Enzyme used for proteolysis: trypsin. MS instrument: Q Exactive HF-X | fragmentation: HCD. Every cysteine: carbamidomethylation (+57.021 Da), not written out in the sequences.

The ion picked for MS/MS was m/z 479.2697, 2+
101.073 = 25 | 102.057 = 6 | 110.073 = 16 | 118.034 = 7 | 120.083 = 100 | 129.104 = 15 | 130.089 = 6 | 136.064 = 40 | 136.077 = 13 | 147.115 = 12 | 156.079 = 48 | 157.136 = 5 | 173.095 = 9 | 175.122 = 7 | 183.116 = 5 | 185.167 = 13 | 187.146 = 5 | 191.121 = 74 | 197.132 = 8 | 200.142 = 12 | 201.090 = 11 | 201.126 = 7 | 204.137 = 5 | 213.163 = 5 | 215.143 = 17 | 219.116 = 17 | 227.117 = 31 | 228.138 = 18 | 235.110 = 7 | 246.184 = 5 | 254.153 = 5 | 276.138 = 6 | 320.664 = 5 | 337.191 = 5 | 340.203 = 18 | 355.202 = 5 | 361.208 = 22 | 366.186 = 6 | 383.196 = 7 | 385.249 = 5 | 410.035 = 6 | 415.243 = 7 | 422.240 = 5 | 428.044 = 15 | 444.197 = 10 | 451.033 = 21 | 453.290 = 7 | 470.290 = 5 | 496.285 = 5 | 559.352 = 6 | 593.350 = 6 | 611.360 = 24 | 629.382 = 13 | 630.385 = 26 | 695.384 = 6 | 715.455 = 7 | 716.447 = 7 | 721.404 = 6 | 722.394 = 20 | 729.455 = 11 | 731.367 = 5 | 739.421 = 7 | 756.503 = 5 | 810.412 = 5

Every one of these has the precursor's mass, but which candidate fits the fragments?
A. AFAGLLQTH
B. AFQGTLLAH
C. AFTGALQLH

AFQGTLLAH, candidate B. The number of matched b and y ions is 4 for A, 7 for B and 3 for C.

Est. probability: 0.99
What each peak is: imm Q (101.073), imm H (110.073), imm F (120.083), y1 (156.079), internal TL-28 (187.146), a2 (191.121), internal TL-18 (197.132), internal TL (215.143), b2 (219.116), y2 (227.117), internal FQ (276.138), y3 (340.203), y7-18(2+) (361.208), internal GTLL (385.249), y4 (453.290), y6-18 (593.350), y6 (611.360), y7-18 (721.404), y7-17 (722.394), y7 (739.421)